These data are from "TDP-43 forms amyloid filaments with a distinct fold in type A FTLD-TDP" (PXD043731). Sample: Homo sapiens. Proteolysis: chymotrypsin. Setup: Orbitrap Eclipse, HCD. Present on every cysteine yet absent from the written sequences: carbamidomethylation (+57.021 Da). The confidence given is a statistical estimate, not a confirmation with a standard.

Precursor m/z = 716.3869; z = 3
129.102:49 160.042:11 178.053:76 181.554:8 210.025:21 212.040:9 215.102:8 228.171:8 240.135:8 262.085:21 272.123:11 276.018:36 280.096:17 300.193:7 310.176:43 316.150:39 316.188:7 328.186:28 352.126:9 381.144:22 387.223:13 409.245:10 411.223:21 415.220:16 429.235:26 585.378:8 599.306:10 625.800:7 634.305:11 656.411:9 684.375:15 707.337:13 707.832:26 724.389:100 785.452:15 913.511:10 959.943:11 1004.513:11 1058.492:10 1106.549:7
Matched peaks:
316.188	y5 2+
656.411	b6
785.452	b7
913.511	b8
1106.549	y10
First choice: RVISSIEQKTMADGNEKKL
P(correct): 0.90
PTMs: none; Elemental formula: C90H159N27O31S; Calculated mass: 2146.1416 Da; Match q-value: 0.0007; Species: Homo sapiens; Neutral mass: 2146.139 Da